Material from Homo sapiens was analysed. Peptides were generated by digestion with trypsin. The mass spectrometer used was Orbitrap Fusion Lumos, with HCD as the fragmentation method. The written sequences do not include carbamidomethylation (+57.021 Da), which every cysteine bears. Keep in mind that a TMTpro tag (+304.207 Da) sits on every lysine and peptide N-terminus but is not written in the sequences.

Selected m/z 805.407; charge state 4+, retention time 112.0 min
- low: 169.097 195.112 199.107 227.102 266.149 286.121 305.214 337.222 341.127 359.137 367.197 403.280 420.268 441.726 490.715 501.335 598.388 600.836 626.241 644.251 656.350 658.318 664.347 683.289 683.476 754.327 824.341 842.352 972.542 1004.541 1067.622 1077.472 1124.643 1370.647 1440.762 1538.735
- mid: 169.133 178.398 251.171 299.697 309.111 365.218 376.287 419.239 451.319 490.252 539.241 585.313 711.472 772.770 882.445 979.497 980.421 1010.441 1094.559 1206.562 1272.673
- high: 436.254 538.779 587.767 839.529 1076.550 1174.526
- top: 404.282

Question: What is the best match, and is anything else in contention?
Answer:
* VPPLQPMGPTCPTPAPVPPPEAPS[Phospho]PFR, very high

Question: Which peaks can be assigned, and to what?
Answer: [(404.282, "b1"), (839.529, "b5"), (1076.550, "y10-H3PO4"), (587.767, "y10++"), (436.254, "internal-PPLQ"), (1174.526, "y10"), (538.779, "y10-H3PO4++"), (490.252, "y9-H3PO4++"), (711.472, "b4"), (539.241, "y9++"), (419.239, "y3"), (882.445, "y8-H3PO4"), (979.497, "y9-H3PO4"), (980.421, "y8"), (1272.673, "y12-H3PO4"), (585.313, "y5-H3PO4"), (376.287, "a1"), (365.218, "internal-PAPV"), (286.121, "internal-PMG"), (683.289, "y5"), (1077.472, "y9"), (1370.647, "y12"), (1440.762, "y14-H3PO4"), (1124.643, "b8"), (169.097, "internal-PA"), (199.107, "internal-PT"), (1067.622, "b7"), (266.149, "internal-PAP"), (656.350, "y6-H3PO4"), (644.251, "internal-PMGPTC"), (367.197, "internal-PTPA"), (490.715, "y8++"), (1538.735, "y14"), (359.137, "internal-PTC"), (305.214, "tag ion"), (195.112, "internal-PP"), (664.347, "internal-PPLQPM"), (441.726, "y8-H3PO4++"), (341.127, "internal-PTC-H2O"), (501.335, "b2"), (227.102, "internal-PE"), (598.388, "b3"), (683.476, "a4"), (754.327, "y6")]

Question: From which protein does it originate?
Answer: Proline-, glutamic acid- and leucine-rich protein 1 (PELP1, Q8IZL8), residues 635 to 661.

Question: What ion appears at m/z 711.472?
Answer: The peak at m/z 711.472 belongs to b4, i.e. the first 4 residues (VPPL), charge 1+.

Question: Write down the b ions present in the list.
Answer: b1, b2, b3, b4, b5, b7 and b8.

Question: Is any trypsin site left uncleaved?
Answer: No, none.